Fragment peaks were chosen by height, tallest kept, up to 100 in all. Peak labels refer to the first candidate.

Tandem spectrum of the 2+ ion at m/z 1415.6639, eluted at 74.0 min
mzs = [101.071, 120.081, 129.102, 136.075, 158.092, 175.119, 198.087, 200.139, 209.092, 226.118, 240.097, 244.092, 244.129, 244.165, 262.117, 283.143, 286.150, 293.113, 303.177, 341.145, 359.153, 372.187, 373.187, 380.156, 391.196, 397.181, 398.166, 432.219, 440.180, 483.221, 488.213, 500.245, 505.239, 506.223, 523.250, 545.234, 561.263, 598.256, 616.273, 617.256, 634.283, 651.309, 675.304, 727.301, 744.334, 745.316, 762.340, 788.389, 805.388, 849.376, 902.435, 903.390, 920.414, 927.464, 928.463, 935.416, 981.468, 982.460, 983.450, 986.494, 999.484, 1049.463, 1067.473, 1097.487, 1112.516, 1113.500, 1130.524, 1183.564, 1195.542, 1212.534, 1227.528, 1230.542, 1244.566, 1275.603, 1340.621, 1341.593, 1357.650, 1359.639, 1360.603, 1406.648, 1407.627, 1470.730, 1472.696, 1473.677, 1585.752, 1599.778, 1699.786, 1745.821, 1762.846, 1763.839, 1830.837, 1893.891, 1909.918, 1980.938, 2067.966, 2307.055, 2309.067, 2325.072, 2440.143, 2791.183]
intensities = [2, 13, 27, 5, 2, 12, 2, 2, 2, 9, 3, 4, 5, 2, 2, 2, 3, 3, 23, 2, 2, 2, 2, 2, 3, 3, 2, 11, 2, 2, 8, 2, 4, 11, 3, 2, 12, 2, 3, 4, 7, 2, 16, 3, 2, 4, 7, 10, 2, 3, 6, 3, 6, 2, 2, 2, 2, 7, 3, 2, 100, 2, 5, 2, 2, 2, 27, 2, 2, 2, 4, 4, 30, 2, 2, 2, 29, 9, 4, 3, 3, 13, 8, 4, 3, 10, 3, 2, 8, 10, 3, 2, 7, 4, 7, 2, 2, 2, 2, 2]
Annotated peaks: 101.071 is imm(Q) | 120.081 is imm(F) | 136.075 is imm(Y) | 158.092 is y1-NH3 | 175.119 is y1 | 244.092 is internal-DQ | 244.129 is internal-N[+0.9840]K | 286.150 is y2-NH3 | 293.113 is internal-YE | 303.177 is y2 | 359.153 is internal-N[+0.9840]KD | 372.187 is internal-KDQ | 373.187 is b3-H2O | 391.196 is b3 | 432.219 is y3 | 440.180 is internal-FYE | 488.213 is b4-H2O | 500.245 is internal-KDQQ | 506.223 is b4 | 561.263 is y4 | 616.273 is b5-H2O | 617.256 is b5-NH3 | 634.283 is b5 | 675.304 is y5 | 744.334 is b6-H2O | 745.316 is b6-NH3 | 762.340 is b6 | 788.389 is y6 | 849.376 is b7 | 902.435 is y7 | 903.390 is b8-NH3 | 920.414 is b8 | 981.468 is y8-H2O | 982.460 is y8-NH3 | 999.484 is y8 | 1049.463 is b9-H2O | 1067.473 is b9 | 1112.516 is y9-H2O | 1113.500 is y9-NH3 | 1130.524 is y9 | 1212.534 is b10-H2O | 1227.528 is y10-NH3 | 1230.542 is b10 | 1244.566 is y10 | 1275.603 is y21-NH3(2+) | 1340.621 is y11-NH3 | 1357.650 is y11 | 1406.648 is prec-NH3(2+) | 1470.730 is y12 | 1585.752 is b13 | 1599.778 is y13 | 1699.786 is b14 | 1745.821 is y14-NH3 | 1762.846 is y14 | 1763.839 is y14 M+1 | 1830.837 is b15 | 1909.918 is y15 | 1980.938 is y16 | 2067.966 is y17 | 2307.055 is y19-NH3
Match: FN[+0.9840]KDQQSAFYEILNMPNLNEEQR at M+1, 65% or FNKDQ[+0.9840]QSAFYEILNMPNLNEEQR at M+1, 25%
Taxon: Staphylococcus aureus; Precursor neutral mass: 2829.313 Da (M+1 peak)

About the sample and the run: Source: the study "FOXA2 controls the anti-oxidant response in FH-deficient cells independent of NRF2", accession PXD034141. Organism(s): Mus musculus. Sample details: strain: Fh1fl/fl cell line; material: cells; genotype: wild type (Fh1 floxed); treatment: normal IgG pull-down; time: 48 hours culture; extract: RIME immunoprecipitation, on-bead tryptic digest. Protein cleavage by trypsin. These are HCD spectra acquired on Q Exactive HF.